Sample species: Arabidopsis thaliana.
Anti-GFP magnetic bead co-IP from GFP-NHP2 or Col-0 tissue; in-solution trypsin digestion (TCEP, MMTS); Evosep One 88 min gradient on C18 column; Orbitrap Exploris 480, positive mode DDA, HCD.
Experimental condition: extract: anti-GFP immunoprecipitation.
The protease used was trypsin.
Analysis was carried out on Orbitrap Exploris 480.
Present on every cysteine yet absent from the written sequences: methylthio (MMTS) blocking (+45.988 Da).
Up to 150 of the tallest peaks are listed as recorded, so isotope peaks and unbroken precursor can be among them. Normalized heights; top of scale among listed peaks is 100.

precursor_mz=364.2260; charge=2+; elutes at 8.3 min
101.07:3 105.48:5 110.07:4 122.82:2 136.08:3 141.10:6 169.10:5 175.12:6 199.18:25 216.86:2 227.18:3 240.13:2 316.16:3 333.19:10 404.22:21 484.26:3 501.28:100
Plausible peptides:
  IIPAASR (95%)
Chemical formula: C32H58N10O9 | Monoisotopic mass: 726.4388 Da | Error: -1.9 ppm | Backbone bonds with an ion: 4 of 6 | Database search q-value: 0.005 | Precursor neutral mass: 726.437 Da
Annotated peaks:
- internal PA-CO, 141.10
- internal PA, 169.10
- y1, 175.12
- a2, 199.18
- b2, 227.18
- internal PAA, 240.13
- y3-NH3, 316.16
- y3, 333.19
- y4, 404.22
- y5-NH3, 484.26
- y5, 501.28